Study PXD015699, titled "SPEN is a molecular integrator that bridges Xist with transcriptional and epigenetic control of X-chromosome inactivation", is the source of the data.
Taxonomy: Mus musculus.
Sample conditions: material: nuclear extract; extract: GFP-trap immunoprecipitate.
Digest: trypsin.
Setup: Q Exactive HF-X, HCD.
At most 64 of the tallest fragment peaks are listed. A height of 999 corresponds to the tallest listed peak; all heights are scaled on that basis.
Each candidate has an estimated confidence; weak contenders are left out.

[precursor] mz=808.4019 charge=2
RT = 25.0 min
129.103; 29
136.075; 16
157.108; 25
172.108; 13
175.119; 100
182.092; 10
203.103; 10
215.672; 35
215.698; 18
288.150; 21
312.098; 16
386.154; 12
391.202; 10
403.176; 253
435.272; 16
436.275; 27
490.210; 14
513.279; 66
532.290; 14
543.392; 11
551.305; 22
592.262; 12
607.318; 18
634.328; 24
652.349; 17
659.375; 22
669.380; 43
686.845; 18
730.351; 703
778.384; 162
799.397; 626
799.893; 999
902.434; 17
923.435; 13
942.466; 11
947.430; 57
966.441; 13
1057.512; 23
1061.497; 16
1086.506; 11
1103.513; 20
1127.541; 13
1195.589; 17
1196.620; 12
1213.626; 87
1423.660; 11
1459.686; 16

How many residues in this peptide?
A total of 15 residues.

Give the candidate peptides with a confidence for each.
RMDSIAGSERPGPSR
Assignment confidence: 99%

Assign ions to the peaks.
y_1+ +R 175.119 | y_5+ 513.279 | y_6+ +R 669.380 | y_9+ +GSE 942.466 | y_12+ +SIA 1213.626 | y_12++ 607.318 | y_14+ +MD 1459.686 | y_14++ 730.351 | b_2+ +RM 288.150 | b_3+ +D 403.176 | b_4+ +S 490.210 | b_9+ 947.430 | b_10+ +R 1103.513 | y_1-H2O+ 157.108 | y_6-NH3+ 652.349 | y_7-NH3++ 391.202 | b_3-NH3+ 386.154 | b_10-NH3+ 1086.506 | b_14-H2O+ 1423.660 | precursor-H2O++ 799.397 | precursor-NH3++ 799.893

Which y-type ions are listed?
y1, y5, y6, y9, y12 and y14.

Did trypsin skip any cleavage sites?
1 missed: after R1.